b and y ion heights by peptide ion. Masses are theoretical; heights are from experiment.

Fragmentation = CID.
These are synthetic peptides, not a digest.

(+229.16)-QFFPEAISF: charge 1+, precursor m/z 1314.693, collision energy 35
505.297|200 (b2)
652.366|659 (b3)
663.335|40 (y6)
749.418|20 (b4)
810.403|30 (y7)
878.461|330 (b5)
949.498|689 (b6)
957.472|10 (y8)
1062.582|999 (b7)
1149.614|330 (b8)

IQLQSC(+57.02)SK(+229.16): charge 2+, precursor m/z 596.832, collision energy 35
242.150|759 (b2)
355.234|310 (b3)
376.276|549 (y1)
419.718|60 (y5^2+)
463.308|609 (y2)
476.260|969 (y6^2+)
483.293|410 (b4)
540.289|300 (y7^2+)
570.325|430 (b5)
623.338|390 (y3)
710.370|989 (y4)
730.355|170 (b6)
817.387|170 (b7)
838.429|589 (y5)
951.513|999 (y6)

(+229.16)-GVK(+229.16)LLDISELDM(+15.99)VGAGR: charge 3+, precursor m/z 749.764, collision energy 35
428.805|43 (b4^2+)
485.347|87 (b5^2+)
542.860|999 (b6^2+)
599.402|87 (b7^2+)
606.303|130 (y6)
642.918|130 (b8^2+)
707.440|217 (b9^2+)
721.330|43 (y7)
763.982|43 (b10^2+)
821.495|565 (b11^2+)
895.013|43 (b12^2+)
1050.488|43 (y10)
1163.573|130 (y11)

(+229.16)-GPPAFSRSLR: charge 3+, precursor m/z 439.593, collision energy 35
175.119|280 (y1)
266.172|10 (y4^2+)
287.192|450 (b1)
288.203|100 (y2)
309.688|80 (y5^2+)
375.235|490 (y3)
383.222|70 (y6^2+)
384.244|380 (b2)
418.741|50 (y7^2+)
467.267|30 (y8^2+)
471.772|180 (b7^2+)
481.297|30 (b3)
515.288|500 (b8^2+)
531.336|10 (y4)
552.334|999 (b4)
571.830|709 (b9^2+)
618.368|30 (y5)
699.403|90 (b5)
786.435|30 (b6)
836.474|10 (y7)

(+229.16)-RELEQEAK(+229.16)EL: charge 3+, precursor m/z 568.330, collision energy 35
193.639|51 (b1^2+)
258.161|256 (b2^2+)
314.703|128 (b3^2+)
379.224|794 (b4^2+)
386.271|77 (b1)
443.253|487 (b5^2+)
507.775|487 (b6^2+)
515.314|999 (b2)
543.293|205 (b7^2+)
618.402|487 (y3)
628.398|51 (b3)
689.440|769 (y4)
721.922|154 (b8^2+)
757.441|154 (b4)
786.443|103 (b9^2+)
818.482|282 (y5)
885.499|51 (b5)
946.541|231 (y6)
1014.542|77 (b6)
1075.583|26 (y7)
1085.579|51 (b7)
1188.667|51 (y8)

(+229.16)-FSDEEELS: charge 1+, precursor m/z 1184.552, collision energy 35
377.239|30 (b1)
464.271|40 (b2)
579.298|390 (b3)
708.340|160 (b4)
837.383|320 (b5)
966.425|999 (b6)
1079.509|979 (b7)